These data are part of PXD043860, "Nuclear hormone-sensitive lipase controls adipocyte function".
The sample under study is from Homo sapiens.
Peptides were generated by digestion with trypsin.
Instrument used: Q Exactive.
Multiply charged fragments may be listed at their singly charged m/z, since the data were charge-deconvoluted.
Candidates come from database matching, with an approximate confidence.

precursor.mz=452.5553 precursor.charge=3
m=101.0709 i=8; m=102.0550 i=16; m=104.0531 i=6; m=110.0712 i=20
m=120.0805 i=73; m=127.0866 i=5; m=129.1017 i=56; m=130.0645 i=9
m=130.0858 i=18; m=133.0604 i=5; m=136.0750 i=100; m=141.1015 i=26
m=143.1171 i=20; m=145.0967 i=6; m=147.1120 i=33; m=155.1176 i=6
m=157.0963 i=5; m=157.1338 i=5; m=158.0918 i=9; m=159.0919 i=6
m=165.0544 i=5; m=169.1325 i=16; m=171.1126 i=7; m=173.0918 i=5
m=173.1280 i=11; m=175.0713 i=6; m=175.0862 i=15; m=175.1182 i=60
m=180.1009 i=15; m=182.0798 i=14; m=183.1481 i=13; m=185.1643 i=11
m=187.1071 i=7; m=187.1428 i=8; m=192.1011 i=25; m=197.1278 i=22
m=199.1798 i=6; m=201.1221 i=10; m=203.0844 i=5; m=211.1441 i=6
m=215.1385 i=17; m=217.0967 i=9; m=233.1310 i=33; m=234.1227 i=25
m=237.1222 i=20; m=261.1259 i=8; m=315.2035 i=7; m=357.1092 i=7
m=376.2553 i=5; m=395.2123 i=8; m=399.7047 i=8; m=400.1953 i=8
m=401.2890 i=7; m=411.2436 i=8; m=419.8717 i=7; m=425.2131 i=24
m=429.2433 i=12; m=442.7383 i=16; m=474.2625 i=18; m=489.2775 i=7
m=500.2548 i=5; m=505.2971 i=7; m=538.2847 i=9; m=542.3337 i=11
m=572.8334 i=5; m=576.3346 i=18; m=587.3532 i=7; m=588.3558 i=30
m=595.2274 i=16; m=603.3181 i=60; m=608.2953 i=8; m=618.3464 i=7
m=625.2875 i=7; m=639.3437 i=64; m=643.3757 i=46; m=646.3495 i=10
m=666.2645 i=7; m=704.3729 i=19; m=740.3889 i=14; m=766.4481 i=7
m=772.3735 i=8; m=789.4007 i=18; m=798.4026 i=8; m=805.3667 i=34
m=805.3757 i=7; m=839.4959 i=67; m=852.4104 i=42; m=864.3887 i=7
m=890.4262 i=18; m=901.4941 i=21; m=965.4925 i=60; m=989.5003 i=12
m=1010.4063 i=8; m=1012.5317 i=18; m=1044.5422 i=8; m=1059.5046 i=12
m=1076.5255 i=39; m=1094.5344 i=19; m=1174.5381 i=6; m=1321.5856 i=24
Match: NFELM(+15.99)EAEKTK (99%)
Formula: C58H94N14O21S | Precursor mass error: +0.1 ppm | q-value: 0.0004 | Source protein: Erlin-1 (ERLIN1, O75477) | Protein positions: 184-194 | Protein's organism: Homo sapiens | Neutral mass: 1354.644 Da | Stretches of unproven order: N1-F2, M5-E6, K9-T10
Fragment ions:
147.1120: y1
376.2553: y3
505.2971: y4
576.3346: y5
852.4104: y7
965.4925: y8
1094.5344: y9
129.1017: y1-18
130.0858: y1-17
901.4941: y8-64
1076.5255: y9-18
234.1227: a2
102.0550: imm(E)
104.0531: imm(M)
120.0805: imm(F)